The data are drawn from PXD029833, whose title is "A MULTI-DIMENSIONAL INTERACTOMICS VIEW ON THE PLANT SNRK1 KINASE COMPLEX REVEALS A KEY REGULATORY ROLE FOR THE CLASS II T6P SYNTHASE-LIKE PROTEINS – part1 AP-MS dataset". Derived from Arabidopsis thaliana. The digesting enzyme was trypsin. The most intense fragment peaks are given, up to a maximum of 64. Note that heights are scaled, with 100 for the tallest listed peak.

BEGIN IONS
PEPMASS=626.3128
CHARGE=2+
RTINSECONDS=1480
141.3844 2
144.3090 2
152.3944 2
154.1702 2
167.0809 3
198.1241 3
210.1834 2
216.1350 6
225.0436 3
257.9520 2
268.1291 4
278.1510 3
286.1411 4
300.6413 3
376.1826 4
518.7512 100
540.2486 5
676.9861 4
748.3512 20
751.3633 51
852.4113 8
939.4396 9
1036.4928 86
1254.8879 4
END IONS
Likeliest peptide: SKPSTPNHGGGGR
Confidence: 0.90
PTMs: none | Elemental formula: C50H82N20O18 | Calculated mass: 1250.6116 Da | Matched intensity: 83% | Cleavages seen: 4 of 12 | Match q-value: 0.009 | Observed mass: 1250.611 Da | Residues whose order the peaks leave open: S1-K2, P6-R13
Annotation: 518.7512 y11++, 1036.4928 y11+, 751.3633 y8+, 939.4396 y10+, 852.4113 y9+, 216.1350 b2+, 268.1291 internal-PST-H2O, 286.1411 internal-PST, 376.1826 y8++, 198.1241 b2-H2O+